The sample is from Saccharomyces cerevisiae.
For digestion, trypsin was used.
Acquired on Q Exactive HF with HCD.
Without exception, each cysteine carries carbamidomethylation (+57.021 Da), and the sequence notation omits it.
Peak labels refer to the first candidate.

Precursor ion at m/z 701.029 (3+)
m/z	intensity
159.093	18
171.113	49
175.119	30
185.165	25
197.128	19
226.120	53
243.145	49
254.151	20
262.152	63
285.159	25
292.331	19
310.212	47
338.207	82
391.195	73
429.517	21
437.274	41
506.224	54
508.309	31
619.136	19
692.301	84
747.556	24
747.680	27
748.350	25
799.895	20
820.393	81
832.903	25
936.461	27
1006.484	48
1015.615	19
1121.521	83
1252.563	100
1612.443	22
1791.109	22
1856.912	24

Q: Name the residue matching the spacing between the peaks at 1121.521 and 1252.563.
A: Here the gap is 131.042, a match for methionine (M) with its residue mass of 131.040.

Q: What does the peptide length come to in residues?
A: Number of residues: 18.

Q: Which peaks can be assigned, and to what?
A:
| m/z | ion |
|---|---|
| 175.12 | y1 +R |
| 262.15 | y2 +S |
| 391.20 | y3 +E |
| 506.22 | y4 +D |
| 692.30 | y5 +W |
| 820.39 | y6 +K |
| 1006.48 | y8 +SV |
| 1121.52 | y9 +D |
| 1252.56 | y10 +M |
| 832.90 | y14²⁺ |
| 338.21 | b3 +(-17.03)-QLI |
| 437.27 | b4 +V |
| 508.31 | b5 +A |
| 197.13 | a2 |
| 310.21 | a3 |
| 171.11 | int(VA) |
| 243.15 | int(NK) |
| 159.09 | Imm-W |

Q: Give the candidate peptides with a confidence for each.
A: {"(-17.03)-QLIVAVNKMDSVKWDESR": "high, 99%"}

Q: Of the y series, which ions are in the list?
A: y1, y2, y3, y4, y5, y6, y8, y9, y10 and y14.

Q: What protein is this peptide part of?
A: Elongation factor 1-alpha (TEF1, P02994), residues 147 to 164.

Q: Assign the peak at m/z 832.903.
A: The peak at m/z 832.903 belongs to y14²⁺, i.e. the last 14 residues (AVNKMDSVKWDESR), charge 2+.

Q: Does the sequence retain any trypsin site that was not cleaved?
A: The enzyme failed to cut after K8 and K13, giving a count of 2.